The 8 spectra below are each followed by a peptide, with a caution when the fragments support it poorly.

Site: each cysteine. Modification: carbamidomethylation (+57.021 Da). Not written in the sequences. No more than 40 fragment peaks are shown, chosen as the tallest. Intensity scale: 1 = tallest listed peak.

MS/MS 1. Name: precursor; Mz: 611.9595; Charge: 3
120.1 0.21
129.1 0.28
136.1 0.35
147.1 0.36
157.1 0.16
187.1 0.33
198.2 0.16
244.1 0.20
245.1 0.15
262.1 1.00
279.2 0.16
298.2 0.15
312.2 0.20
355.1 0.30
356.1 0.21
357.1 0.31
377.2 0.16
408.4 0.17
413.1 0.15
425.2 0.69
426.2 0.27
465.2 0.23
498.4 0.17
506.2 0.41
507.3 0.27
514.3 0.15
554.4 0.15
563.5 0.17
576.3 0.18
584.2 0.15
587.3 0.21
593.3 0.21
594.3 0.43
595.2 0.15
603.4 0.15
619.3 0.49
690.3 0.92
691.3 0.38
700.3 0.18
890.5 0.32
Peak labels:
120.1,imm. F
157.1,b(2)-H3PO4 or y(1)-H2O
244.1,b(3)-H3PO4 or y(2)-H2O
262.1,y(2)
377.2,y(3)
506.2,y(4)
619.3,y(5)
690.3,y(6)
691.3,y(6) isotope
890.5,y(8)
Shortlist:
#1 SS[Phospho]SFTLLQSLAIEDSR - 50%
#2 S[Phospho]SSFTLLQSLAIEDSR - 35%
#3 SSS[Phospho]FTLLQSLAIEDSR - 10%

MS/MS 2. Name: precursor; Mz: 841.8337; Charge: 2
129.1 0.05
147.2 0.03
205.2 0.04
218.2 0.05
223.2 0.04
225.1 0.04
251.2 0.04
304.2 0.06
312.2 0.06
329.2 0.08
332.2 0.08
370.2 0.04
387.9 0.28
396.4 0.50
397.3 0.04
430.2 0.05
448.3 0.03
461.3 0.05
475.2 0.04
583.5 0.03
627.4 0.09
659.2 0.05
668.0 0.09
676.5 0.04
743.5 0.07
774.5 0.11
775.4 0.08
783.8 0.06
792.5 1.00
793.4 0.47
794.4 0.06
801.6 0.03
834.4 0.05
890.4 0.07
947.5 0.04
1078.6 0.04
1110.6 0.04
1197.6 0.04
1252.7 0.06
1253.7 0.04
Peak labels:
129.1,y(1)-H2O
147.2,y(1)
218.2,y(2)
223.2,a(2)
251.2,b(2)
329.2,y(3)-H2O
370.2,b(3)-H2O
387.9,b(3)
430.2,y(4)-H2O
448.3,y(4)
475.2,b(4)
668.0,y(12)-H3PO4 2+
792.5,p-H3PO4 2+
834.4,y(8)-H3PO4
947.5,y(9)-H3PO4
1110.6,y(10)-H3PO4
1197.6,y(11)-H3PO4
Shortlist:
#1 YSHSYLSDS[Phospho]DTEAK - 45%
#2 YSHSYLS[Phospho]DSDTEAK - 45%
#3 YSHSYLSDSDT[Phospho]EAK - 5%

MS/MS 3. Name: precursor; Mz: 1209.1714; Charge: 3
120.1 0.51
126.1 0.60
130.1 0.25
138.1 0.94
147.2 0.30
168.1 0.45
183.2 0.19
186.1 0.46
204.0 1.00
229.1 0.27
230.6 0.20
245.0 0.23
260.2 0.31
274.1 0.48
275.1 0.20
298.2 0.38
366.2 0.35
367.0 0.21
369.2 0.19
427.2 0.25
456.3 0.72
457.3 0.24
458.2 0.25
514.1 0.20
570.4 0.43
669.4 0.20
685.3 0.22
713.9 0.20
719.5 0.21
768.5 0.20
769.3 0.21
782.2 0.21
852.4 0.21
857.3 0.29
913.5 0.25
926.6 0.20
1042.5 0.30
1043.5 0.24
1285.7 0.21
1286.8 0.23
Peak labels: no ion series assigned
Shortlist: unidentified

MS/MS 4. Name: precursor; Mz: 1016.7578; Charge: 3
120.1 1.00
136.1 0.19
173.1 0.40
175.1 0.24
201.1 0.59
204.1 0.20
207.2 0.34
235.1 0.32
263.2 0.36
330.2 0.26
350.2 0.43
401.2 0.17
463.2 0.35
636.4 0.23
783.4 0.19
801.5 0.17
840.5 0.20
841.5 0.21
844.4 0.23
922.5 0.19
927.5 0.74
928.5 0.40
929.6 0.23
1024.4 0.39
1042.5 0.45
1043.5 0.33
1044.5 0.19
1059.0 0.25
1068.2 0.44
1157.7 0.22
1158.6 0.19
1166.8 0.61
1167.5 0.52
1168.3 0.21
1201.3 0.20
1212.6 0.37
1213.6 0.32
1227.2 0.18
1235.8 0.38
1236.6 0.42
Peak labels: no ion series assigned
Shortlist: unidentified

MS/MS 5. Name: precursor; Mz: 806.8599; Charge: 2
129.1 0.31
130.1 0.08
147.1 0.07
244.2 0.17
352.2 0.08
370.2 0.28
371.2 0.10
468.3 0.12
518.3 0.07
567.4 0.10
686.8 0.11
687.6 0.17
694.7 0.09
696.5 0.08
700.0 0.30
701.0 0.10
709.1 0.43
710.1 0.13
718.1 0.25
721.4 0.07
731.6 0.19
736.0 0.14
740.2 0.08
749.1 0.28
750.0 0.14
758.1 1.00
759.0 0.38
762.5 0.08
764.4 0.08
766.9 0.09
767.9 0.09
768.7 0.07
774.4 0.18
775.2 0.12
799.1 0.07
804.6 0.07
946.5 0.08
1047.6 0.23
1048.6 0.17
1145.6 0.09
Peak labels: no ion series assigned
Shortlist: no reliable match

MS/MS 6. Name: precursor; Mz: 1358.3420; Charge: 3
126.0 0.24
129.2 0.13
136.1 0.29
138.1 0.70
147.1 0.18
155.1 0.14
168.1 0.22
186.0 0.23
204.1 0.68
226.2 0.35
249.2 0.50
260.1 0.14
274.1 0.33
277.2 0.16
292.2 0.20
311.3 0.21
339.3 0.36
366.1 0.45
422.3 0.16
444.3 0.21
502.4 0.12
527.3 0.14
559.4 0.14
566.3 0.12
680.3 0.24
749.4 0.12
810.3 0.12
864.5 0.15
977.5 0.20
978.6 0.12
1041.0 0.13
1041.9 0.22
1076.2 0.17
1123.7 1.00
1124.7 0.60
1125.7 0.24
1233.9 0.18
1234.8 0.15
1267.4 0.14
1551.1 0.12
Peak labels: no ion series assigned
Shortlist: not identified

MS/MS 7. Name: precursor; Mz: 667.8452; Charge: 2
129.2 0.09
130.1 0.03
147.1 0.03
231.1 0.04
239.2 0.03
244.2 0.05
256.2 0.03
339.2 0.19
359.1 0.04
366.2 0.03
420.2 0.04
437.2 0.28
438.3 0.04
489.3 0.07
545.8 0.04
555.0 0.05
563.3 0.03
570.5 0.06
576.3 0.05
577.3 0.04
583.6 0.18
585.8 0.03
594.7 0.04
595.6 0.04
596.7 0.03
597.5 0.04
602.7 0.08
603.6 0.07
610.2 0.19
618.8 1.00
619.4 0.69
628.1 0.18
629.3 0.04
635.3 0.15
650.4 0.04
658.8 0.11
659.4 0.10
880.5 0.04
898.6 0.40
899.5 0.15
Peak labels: no ion series assigned
Shortlist: no confident match

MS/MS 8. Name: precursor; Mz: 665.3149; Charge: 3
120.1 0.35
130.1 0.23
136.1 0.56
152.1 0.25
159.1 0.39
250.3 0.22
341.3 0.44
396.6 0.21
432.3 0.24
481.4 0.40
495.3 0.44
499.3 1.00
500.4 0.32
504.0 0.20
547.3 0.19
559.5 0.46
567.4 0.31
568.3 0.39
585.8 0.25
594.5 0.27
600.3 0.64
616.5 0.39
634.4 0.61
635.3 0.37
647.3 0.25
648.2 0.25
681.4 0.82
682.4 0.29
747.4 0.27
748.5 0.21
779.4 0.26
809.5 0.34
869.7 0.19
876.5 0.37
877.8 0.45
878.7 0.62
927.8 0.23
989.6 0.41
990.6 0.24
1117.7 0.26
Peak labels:
120.1,imm. F
159.1,b(2)
250.3,y(5) 2+
341.3,y(7)-H3PO4 2+
495.3,b(9)-H3PO4 2+
499.3,y(5)
500.4,y(5) isotope
559.5,b(10)-H3PO4 2+
568.3,y(6)-H3PO4
585.8,y(11)-H3PO4 2+
634.4,y(12)-H3PO4 2+ or y(11) 2+
681.4,y(7)-H3PO4
682.4,y(7)-H3PO4 isotope
779.4,y(7)
869.7,y(15)-H3PO4 2+
876.5,b(8)-H3PO4
989.6,b(9)-H3PO4
990.6,b(9)-H3PO4 isotope
1117.7,b(10)-H3PO4
Shortlist:
#1 ASFS[Phospho]RPTFLQLS[Phospho]PGGLR - 55%
#2 ASFSRPT[Phospho]FLQLS[Phospho]PGGLR - 40%

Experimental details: The analysed material came from Homo sapiens. Acquisition instrument: Orbitrap Fusion Lumos. Fragment masses are of low resolution, good to about 0.5 m/z.